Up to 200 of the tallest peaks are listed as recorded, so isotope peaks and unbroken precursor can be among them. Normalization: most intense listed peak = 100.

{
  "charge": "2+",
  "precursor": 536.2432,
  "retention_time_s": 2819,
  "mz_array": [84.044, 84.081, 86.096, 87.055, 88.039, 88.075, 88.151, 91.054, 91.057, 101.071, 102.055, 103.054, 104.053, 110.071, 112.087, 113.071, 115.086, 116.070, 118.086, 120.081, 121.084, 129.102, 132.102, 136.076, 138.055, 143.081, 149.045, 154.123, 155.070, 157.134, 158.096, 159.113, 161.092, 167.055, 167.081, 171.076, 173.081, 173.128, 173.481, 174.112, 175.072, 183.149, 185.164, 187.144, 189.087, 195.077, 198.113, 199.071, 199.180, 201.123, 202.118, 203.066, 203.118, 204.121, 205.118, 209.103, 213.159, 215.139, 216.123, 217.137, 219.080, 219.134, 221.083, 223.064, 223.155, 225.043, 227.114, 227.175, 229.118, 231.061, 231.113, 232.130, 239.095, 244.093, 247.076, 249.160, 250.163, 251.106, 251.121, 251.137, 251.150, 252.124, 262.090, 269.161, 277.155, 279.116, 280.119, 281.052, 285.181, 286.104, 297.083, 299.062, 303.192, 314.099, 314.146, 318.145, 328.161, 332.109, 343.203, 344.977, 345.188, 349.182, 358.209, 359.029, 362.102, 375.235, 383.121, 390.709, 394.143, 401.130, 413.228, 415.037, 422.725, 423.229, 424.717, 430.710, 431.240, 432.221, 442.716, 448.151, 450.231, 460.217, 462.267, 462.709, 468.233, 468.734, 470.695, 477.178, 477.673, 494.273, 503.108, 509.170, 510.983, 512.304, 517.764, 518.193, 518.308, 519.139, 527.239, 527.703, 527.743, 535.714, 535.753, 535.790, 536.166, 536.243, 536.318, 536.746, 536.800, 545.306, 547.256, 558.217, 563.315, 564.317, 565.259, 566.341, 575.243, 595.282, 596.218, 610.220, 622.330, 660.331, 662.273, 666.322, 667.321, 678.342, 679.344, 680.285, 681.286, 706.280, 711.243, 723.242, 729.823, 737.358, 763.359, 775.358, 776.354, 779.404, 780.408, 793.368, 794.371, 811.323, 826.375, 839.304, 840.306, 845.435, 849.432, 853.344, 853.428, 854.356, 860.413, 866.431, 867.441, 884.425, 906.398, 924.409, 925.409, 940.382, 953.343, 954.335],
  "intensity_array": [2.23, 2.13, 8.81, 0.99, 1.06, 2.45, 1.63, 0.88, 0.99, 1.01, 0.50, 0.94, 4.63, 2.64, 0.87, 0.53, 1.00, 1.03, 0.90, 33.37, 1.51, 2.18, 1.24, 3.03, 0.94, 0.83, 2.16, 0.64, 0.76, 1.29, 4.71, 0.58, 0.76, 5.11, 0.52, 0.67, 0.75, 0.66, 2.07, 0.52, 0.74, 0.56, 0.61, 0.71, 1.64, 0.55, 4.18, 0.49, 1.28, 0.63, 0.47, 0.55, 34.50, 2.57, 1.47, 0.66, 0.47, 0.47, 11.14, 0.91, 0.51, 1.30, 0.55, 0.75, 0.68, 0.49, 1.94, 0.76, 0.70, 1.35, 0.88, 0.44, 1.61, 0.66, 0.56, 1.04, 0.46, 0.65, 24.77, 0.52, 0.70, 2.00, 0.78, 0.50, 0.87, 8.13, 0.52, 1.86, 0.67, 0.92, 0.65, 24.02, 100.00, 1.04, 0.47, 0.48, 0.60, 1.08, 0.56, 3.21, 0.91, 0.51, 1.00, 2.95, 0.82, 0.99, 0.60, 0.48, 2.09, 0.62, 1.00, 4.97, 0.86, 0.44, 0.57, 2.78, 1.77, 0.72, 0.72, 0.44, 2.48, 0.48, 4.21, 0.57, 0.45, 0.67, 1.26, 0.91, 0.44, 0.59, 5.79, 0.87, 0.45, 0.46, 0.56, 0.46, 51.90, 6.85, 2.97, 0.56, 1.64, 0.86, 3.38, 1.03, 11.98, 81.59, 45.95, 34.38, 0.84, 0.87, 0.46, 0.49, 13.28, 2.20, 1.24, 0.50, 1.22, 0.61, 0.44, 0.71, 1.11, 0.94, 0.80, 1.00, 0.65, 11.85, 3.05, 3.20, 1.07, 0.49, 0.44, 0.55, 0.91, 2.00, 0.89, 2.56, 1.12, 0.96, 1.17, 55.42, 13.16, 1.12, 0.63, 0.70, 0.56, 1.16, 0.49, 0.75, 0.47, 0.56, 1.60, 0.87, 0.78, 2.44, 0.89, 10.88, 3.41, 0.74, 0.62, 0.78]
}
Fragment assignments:
132.102 y1
219.134 y2
375.235 y3
462.267 y4
563.315 y5
678.342 y6
793.368 y7
924.409 y8
462.709 y8(2+)
279.116 b2
394.143 b3
509.170 b4
610.220 b5
853.344 b7
940.382 b8
470.695 b8(2+)
201.123 y2-H2O
358.209 y3-NH3
545.306 y5-H2O
660.331 y6-H2O
775.358 y7-H2O
906.398 y8-H2O
251.121 a2
527.239 precursor-H2O(2+)
536.243 precursor(2+)
314.099 int. DDT-H2O
332.109 int. DDT
345.188 int. TSR
362.102 int. MDD
432.221 int. TSRS
460.217 int. DTSR
86.096 imm L/I
88.039 imm D
104.053 imm M
112.087 imm R-NH3
120.081 imm F
121.084 imm F 13C
252.124 a2 13C
280.119 b2 13C
527.743 precursor-H2O(2+) 13C
536.746 precursor(2+) 13C
564.317 y5 13C
679.344 y6 13C
776.354 y7-H2O 13C
794.371 y7 13C
925.409 y8 13C
Rank 1: FMDDTSRSI
Conf.: 99%
PTMs: none | Formula: C44H70N12O17S | Calculated mass: 1070.4703 Da | Precursor mass error: +1.5 ppm | Explained intensity: 43% | Cleavages seen: 8 of 8 | Taxon: Homo sapiens | Neutral mass: 1070.472 Da | Order not fixed by the main ion series: none

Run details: The sample was obtained from Homo sapiens. Sample details: run type: fraction series; strain: SK-N-MC expressing HLA-A*02:01; material: cells; health: Ewing sarcoma; treatment: interferon gamma; dose: 100 IU/mL; time: 24 h; extract: HLA class I peptides (bb7.2 immunoprecipitation); fraction: 5. Data were acquired on peptides that had not been treated with a protease. Fragmentation: HCD; instrument: Orbitrap Fusion.